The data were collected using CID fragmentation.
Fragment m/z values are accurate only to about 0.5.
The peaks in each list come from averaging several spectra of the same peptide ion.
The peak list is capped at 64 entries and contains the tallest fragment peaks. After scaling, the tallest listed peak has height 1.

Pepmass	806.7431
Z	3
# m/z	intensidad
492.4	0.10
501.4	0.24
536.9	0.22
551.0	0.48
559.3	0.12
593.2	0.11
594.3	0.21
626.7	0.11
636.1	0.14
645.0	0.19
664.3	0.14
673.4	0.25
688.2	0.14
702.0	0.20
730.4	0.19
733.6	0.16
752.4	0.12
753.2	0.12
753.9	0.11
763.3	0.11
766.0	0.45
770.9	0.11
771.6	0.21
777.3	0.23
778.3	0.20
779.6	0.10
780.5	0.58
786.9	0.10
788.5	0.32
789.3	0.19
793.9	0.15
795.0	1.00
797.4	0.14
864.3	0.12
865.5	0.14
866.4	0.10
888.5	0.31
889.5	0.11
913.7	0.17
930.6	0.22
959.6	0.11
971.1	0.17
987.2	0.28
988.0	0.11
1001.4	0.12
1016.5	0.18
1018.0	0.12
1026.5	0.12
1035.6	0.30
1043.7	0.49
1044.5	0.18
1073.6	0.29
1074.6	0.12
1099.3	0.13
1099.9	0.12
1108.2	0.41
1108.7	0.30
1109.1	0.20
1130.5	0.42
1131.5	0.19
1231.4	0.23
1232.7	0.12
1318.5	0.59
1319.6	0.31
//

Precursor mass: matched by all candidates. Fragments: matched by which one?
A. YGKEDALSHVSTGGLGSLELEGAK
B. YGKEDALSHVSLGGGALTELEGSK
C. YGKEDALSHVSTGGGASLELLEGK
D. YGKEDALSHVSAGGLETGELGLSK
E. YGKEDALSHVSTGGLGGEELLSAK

The answer is C. Series b and y, matched ions: 23 for A, 18 for B, 33 for C, 15 for D and 24 for E.

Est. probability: 99%
Matched peaks: y5 at 559.3, y6 at 688.2, y8 at 888.5, y9 at 959.6, y10 at 1016.5, y11 at 1073.6, y12 at 1130.5, y13 at 1231.4, y14 at 1318.5, y19++ at 913.7, y20++ at 971.1, y21++ at 1035.6, b5 at 593.2, b6 at 664.3, b7 at 777.3, b8 at 864.3, b9 at 1001.4, b9++ at 501.4, b10++ at 551.0, b11++ at 594.3, b12++ at 645.0, b13++ at 673.4, b14++ at 702.0, b15++ at 730.4, b16++ at 766.0, b19++ at 930.6, b20++ at 987.2, b21++ at 1043.7, b22++ at 1108.2, y8 isotope at 889.5, y11 isotope at 1074.6, y12 isotope at 1131.5, y14 isotope at 1319.6